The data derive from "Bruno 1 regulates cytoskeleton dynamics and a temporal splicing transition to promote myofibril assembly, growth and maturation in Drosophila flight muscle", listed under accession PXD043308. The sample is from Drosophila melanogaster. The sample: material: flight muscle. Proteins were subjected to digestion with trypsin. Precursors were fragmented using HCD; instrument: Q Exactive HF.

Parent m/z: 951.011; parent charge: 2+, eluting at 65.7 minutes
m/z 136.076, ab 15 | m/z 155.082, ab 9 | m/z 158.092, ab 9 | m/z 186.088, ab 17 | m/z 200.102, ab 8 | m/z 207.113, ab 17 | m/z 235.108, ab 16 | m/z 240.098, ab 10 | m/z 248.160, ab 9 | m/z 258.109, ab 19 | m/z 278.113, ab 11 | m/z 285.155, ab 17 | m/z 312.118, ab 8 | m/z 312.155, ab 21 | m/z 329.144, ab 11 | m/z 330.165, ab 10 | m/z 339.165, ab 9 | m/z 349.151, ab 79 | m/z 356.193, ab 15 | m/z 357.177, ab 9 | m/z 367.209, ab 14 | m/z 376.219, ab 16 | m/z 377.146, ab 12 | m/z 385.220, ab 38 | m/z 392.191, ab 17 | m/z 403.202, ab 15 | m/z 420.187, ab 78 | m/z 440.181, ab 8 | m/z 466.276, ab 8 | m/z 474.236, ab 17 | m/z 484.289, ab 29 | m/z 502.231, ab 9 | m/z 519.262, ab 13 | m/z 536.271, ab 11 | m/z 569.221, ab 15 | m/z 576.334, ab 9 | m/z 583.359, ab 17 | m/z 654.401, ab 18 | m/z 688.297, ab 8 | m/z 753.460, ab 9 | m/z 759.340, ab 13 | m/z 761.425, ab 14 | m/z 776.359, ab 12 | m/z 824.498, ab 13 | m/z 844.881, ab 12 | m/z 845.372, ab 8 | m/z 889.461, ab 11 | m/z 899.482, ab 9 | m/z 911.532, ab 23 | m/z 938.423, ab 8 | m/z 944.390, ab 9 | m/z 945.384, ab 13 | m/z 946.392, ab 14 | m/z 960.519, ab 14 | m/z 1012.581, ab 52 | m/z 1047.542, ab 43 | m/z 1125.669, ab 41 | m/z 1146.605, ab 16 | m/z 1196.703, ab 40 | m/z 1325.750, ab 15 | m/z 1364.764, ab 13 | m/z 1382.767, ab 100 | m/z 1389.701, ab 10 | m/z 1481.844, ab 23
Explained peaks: 136.08 = imm. Y, 158.09 = NA-CO internal, 186.09 = NA internal, 207.11 = a2, 235.11 = b2, 240.10 = GEA-H2O internal, 248.16 = y2, 258.11 = GEA internal, 278.11 = YN internal, 285.16 = NAV internal, 349.15 = b3, 357.18 = AVGE internal, 367.21 = y3-H2O, 385.22 = y3, 392.19 = a4, 420.19 = b4, 466.28 = y4-H2O, 484.29 = y4, 502.23 = b5-NH3, 519.26 = b5, 583.36 = y5, 654.40 = y6, 688.30 = b7-NH3, 753.46 = y7, 759.34 = b8-NH3, 776.36 = b8, 824.50 = y8, 911.53 = y9, 1012.58 = y10, 1125.67 = y11, 1196.70 = y12, 1325.75 = y13, 1364.76 = y14-H2O, 1382.77 = y14, 1481.84 = y15
Proposed peptide: AYNAVGEAITSAVAVVHTK (99%)
PTMs: none
Elemental formula: C84H137N23O27
Theoretical neutral mass: 1900.0054 Da
Bonds covered: 16 of 18
Protein: Titin (sls, Q9I7U4)
Location: 1634-1652
Measured neutral mass: 1900.007 Da
Order not shown by the fragments: A1-Y2, T18-K19
Probable co-eluting peptide: QAEQELADAHEQLNEVSAQNASISAAK (3+), giving 200.10 = b2, 329.14 = b3, 376.22 = y4, 576.33 = y6, 960.52 = y10, 1047.54 = y11, 1389.70 = y14